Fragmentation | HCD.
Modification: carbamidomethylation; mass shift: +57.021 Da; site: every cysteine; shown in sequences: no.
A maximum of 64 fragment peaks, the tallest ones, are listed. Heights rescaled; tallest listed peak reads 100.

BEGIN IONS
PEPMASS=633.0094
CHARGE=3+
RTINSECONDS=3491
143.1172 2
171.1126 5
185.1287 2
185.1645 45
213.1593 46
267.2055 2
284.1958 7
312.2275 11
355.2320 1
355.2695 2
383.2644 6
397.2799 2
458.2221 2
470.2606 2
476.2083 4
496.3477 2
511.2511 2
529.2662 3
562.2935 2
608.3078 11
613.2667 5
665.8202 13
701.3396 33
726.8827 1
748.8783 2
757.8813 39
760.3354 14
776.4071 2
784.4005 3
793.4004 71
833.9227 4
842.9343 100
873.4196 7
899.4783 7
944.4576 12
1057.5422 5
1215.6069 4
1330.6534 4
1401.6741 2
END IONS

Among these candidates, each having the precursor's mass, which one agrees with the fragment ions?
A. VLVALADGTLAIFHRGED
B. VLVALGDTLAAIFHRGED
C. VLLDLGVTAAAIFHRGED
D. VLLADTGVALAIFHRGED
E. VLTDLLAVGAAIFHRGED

A, i.e. VLVALADGTLAIFHRGED.

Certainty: 0.99
Peaks accounted for: y_16++ (842.9343), y_15++ (793.4004), b_2 (213.1593), a_2 (185.1645), y_14++ (757.8813), y_13++ (701.3396), y_6 (760.3354), y_12++ (665.8202), y_8 (944.4576), y_11++ (608.3078), b_3 (312.2275), y_17++ (899.4783), y_7 (873.4196), LVA internal (284.1958), b_4 (383.2644), y_5 (613.2667), y_9 (1057.5422), VA internal (171.1126), y_11 (1215.6069), y_4 (476.2083), y_16-H2O++ (833.9227), y_15-H2O++ (784.4005), y_15+++ (529.2662), LVAL internal (397.2799), VA-CO internal (143.1172), AL internal (185.1287), y_13 (1401.6741), b_5 (496.3477), a_4 (355.2695), y_14-H2O++ (748.8783), y_16+++ (562.2935), VALA internal (355.2320)